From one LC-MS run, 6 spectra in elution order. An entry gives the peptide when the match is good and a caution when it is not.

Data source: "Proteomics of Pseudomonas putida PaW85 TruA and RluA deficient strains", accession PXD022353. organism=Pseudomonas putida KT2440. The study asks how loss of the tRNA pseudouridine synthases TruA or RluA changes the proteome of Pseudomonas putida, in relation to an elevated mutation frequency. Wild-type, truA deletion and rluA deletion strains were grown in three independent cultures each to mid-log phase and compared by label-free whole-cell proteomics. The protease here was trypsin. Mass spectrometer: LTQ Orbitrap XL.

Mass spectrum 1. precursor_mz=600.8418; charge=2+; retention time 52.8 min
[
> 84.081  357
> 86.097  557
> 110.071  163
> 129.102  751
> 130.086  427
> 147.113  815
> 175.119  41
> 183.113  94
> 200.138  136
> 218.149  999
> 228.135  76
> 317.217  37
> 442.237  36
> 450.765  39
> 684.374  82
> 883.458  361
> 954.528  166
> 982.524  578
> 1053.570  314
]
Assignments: imm. K-NH3 at 84.08, imm. L/I at 86.10, y1-H2O at 129.10, y1-NH3 at 130.09, y1 at 147.11, y2-H2O at 200.14, y2 at 218.15, y3 at 317.22, b8++ at 442.24, y8++ at 450.77, b6 at 684.37, b8 at 883.46, a9 at 954.53, b9 at 982.52, b10 at 1053.57
Call: LGELRDQAVAK isolated at M+1
Confidence: 0.99
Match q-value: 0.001 | Organism: Pseudomonas putida

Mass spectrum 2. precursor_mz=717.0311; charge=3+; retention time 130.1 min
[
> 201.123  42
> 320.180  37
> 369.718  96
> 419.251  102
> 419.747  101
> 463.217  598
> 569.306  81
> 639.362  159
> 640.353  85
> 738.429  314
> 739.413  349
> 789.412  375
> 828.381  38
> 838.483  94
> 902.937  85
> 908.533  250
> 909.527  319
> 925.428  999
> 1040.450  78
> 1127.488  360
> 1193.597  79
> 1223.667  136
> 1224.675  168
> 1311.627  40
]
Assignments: int IS at 201.12, b8++ at 419.75, y7++ at 463.22, b5 at 569.31, b6 at 640.35, b7 at 739.41, b15-NH3++ at 789.41, y6 at 828.38, b8 at 838.48, b9 at 909.53, y7 at 925.43, y8 at 1040.45, y9 at 1127.49, b12 at 1224.68, y11 at 1311.63
Call: RVSPEAVVAISDPSWENHR
Confidence: 0.45
Not ruled out: RISPDAVVAISDPSWENHR (prob. 0.45)

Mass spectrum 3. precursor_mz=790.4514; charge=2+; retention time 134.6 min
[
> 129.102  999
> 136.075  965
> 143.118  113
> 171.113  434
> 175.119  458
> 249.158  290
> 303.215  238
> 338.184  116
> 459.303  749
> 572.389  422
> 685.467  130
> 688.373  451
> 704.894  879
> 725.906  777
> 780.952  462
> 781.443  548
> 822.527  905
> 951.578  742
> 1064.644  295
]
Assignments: y1-H2O at 129.10, a2 at 143.12, b2 at 171.11, y2 at 303.22, y4 at 459.30, y5 at 572.39, y6 at 685.47, y12++ at 704.89, precursor-H2O++ at 780.95, precursor-NH3++ at 781.44, y7 at 822.53, y8 at 951.58, y9 at 1064.64
Call: VASEQLEHLLGVRK isolated at M+1
Confidence: 0.99
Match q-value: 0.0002 | Organism: Pseudomonas putida

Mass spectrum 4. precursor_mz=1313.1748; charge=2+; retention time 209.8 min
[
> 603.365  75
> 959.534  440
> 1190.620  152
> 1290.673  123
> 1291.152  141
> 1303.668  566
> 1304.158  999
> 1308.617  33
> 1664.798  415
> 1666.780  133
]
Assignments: y5 at 603.37, y8 at 959.53, precursor-NH3++ at 1303.67, precursor-NH3++ 13C at 1304.16, b12 at 1308.62, b15 at 1664.80
Call: RMPSGGTIHIEEIQDQVELALMR isolated at M+2
Confidence: 0.60

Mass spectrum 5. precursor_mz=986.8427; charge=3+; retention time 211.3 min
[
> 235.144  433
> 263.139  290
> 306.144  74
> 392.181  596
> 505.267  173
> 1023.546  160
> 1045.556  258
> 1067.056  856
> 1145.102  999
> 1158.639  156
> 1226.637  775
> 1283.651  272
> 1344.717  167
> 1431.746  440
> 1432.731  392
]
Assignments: a2 at 235.14, b2 at 263.14, b3 at 392.18, b4 at 505.27, y19++ at 1023.55, y20++ at 1067.06, y22++ at 1145.10, y23++ at 1226.64
Call: YVELYGVSGQTLVAIDSGANVNFDRLR isolated at M+2
Confidence: 0.60

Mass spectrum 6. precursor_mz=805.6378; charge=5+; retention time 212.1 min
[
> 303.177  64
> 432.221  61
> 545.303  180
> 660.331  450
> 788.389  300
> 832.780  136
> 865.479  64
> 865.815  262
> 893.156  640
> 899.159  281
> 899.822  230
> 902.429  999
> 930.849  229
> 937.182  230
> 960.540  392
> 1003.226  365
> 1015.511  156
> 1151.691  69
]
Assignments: y2 at 303.18, y3 at 432.22, y4 at 545.30, y5 at 660.33, y6 at 788.39, b25+++ at 865.48, b25+++ 13C at 865.82, b26+++ at 899.16, y7 at 902.43, b28+++ at 960.54, b29+++ at 1003.23, y8 at 1015.51
Call: ATLLVLHGPNLNLLGTREPGHYGAVTLAQINQDLEQR isolated at M+2
Confidence: 0.80